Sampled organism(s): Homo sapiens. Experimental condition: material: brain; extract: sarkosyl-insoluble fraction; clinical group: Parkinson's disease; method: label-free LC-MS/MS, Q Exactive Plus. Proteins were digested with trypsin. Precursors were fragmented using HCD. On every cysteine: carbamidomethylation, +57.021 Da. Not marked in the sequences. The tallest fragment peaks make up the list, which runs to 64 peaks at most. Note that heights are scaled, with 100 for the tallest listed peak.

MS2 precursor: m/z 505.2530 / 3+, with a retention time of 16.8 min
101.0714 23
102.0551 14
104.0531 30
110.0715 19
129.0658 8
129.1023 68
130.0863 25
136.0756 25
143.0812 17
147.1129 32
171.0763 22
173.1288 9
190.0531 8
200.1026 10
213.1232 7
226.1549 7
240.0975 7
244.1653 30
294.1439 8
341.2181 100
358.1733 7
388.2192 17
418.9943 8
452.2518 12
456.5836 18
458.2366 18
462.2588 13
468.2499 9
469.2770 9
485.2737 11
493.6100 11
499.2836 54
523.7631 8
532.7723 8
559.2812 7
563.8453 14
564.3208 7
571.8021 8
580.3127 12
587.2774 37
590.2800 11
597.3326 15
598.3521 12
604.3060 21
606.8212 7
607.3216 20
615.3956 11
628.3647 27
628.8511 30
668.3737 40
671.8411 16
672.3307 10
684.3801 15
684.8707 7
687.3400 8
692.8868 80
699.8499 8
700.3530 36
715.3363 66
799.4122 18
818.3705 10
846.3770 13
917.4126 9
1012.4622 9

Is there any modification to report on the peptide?
Negative.

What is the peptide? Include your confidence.
ARTEEQMAQQPPK (prob. 99%)

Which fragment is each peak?
147.1129 [y1], 244.1653 [y2], 341.2181 [y3], 469.2770 [y4], 597.3326 [y5], 668.3737 [y6], 799.4122 [y7], 458.2366 [b4], 587.2774 [b5], 294.1439 [b5²⁺], 715.3363 [b6], 358.1733 [b6²⁺], 846.3770 [b7], 917.4126 [b8], 129.1023 [y1-H2O], 130.0863 [y1-NH3], 226.1549 [y2-H2O], 452.2518 [y4-NH3], 580.3127 [y5-NH3], 559.2812 [a5], 687.3400 [a6], 101.0714 [immonium Q], 102.0551 [immonium E], 104.0531 [immonium M]